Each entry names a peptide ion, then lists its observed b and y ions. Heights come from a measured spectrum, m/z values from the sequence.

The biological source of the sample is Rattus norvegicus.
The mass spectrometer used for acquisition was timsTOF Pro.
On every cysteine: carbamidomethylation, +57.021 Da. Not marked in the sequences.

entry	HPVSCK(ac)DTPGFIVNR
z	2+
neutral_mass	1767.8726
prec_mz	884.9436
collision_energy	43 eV
# mz	Intensity (%)	Annotation
235.119	57	b2
289.162	32	y2
334.187	21	b3
388.230	30	y3
421.219	21	b4
501.314	29	y4
581.250	13	b5
648.383	15	y5
705.404	20	y6
751.356	14	b6
802.457	100	y7
866.383	49	b7
903.505	44	y8
967.430	24	b8
1018.532	22	y9
1188.637	13	y10
1268.573	6	b11
1348.668	12	y11
1381.657	3	b12
1435.700	11	y12
1534.768	15	y13
1594.768	6	b14
1631.821	10	y14

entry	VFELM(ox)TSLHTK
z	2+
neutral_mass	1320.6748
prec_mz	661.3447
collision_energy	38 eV
# mz	Intensity (%)	Annotation
247.144	92	b2
376.187	47	b3
385.219	73	y3
489.271	55	b4
498.303	72	y4
585.336	87	y5
636.306	84	b5
686.383	72	y6
833.419	69	y7
946.503	76	y8
1075.545	100	y9
1222.614	24	y10

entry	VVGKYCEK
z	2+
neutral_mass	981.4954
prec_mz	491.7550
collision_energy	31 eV
# mz	Intensity (%)	Annotation
256.166	41	b3
276.155	65	y2
436.186	48	y3
599.249	100	y4
727.344	23	y5
784.366	93	y6
836.397	25	b7
883.434	56	y7

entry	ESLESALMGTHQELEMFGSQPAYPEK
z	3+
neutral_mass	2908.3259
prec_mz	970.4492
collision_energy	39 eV
# mz	Intensity (%)	Annotation
373.208	100	y3
536.271	27	y4
546.241	22	b5
562.275	52	y10^2+
627.795	76	y11^2+
704.361	67	y6
707.319	25	b13^2+
730.362	55	b7
813.379	30	y14^2+
828.383	14	b15^2+
832.420	32	y7
861.402	27	b8
893.903	37	b16^2+
918.424	46	b9
919.452	43	y8
945.938	57	y16^2+
967.437	88	b17^2+
976.473	9	y9
995.948	52	b18^2+
996.462	55	y17^2+
1024.973	29	y18^2+
1039.464	37	b19^2+
1123.542	30	y10
1147.035	49	y20^2+
1226.070	37	y22^2+
1269.070	7	b23^2+
1284.589	37	b12
1383.625	17	y12
1413.631	74	b13
1655.758	19	b15

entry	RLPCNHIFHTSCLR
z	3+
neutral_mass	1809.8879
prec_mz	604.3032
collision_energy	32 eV
# mz	Intensity (%)	Annotation
387.190	43	y6^2+
389.693	18	b6^2+
446.235	43	b7^2+
517.266	29	y8^2+
519.769	53	b8^2+
527.276	26	b4
535.266	26	y4
585.795	29	y9^2+
636.313	85	y5
641.319	28	b5
762.353	9	b12^2+
771.359	34	y12^2+
773.372	100	y6
778.378	23	b6
891.462	18	b7
920.441	16	y7
1033.525	4	y8
1038.530	18	b8

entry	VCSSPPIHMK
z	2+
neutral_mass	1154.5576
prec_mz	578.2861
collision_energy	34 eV
# mz	Intensity (%)	Annotation
278.153	45	y2
347.138	62	b3
415.212	53	y3
625.349	51	y5
722.402	70	y6
809.434	86	y7
896.466	100	y8
1056.496	51	y9

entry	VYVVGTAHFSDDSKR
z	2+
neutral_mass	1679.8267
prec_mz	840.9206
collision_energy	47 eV
# mz	Intensity (%)	Annotation
263.139	99	b2
303.214	83	y2
362.207	58	b3
390.246	76	y3
461.276	67	b4
505.273	100	y4
620.300	11	y5
690.382	41	b7
707.332	71	y6
827.441	80	b8
854.400	57	y7
991.459	30	y8
1062.496	73	y9
1163.544	66	y10
1220.565	59	y11
1319.634	49	y12
1418.702	47	y13

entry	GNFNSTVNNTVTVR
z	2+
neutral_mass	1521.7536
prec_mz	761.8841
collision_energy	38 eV
# mz	Intensity (%)	Annotation
375.235	80	y3
575.351	99	y5
689.394	57	y6
803.437	100	y7
1003.553	85	y9
1090.585	75	y10
1204.628	44	y11

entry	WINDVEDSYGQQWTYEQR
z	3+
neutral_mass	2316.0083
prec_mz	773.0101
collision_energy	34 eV
# mz	Intensity (%)	Annotation
300.171	85	b2
432.220	63	y3
441.709	58	y6^2+
505.738	57	y7^2+
569.767	18	y8^2+
595.283	26	y4
628.309	50	b5
679.810	64	y10^2+
696.331	100	y5
757.352	18	b6
882.410	57	y6
959.411	50	b8
1010.469	20	y7
1138.528	34	y8
1195.549	7	y9
1307.554	31	b11
1445.644	7	y11

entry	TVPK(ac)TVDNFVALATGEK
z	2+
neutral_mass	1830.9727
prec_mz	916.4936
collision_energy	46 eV
# mz	Intensity (%)	Annotation
333.177	89	y3
434.225	29	y4
468.282	41	b4
505.262	100	y5
618.346	38	y6
689.383	44	y7
788.451	84	y8
935.520	21	y9
1049.563	59	y10
1164.589	29	y11
1214.642	80	b11
1263.658	58	y12
1364.706	55	y13

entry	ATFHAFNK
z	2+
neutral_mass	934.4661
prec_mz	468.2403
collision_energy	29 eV
# mz	Intensity (%)	Annotation
457.219	74	b4
479.261	64	y4
528.257	50	b5
616.320	50	y5
675.325	41	b6
763.389	100	y6
789.368	51	b7
864.436	32	y7

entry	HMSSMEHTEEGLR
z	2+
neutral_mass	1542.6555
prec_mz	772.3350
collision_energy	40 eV
# mz	Intensity (%)	Annotation
356.139	100	b3
703.254	47	b6
841.416	49	y7
970.459	58	y8
1188.531	48	y10
1199.446	70	b10
1275.563	44	y11

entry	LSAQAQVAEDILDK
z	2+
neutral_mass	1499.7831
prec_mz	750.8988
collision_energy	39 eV
# mz	Intensity (%)	Annotation
400.219	100	b4
471.256	68	b5
698.383	35	b7
732.377	50	y6
769.420	57	b8
803.415	48	y7
902.483	80	y8
1013.490	8	b10
1030.542	62	y9
1101.579	43	y10
1387.706	71	y13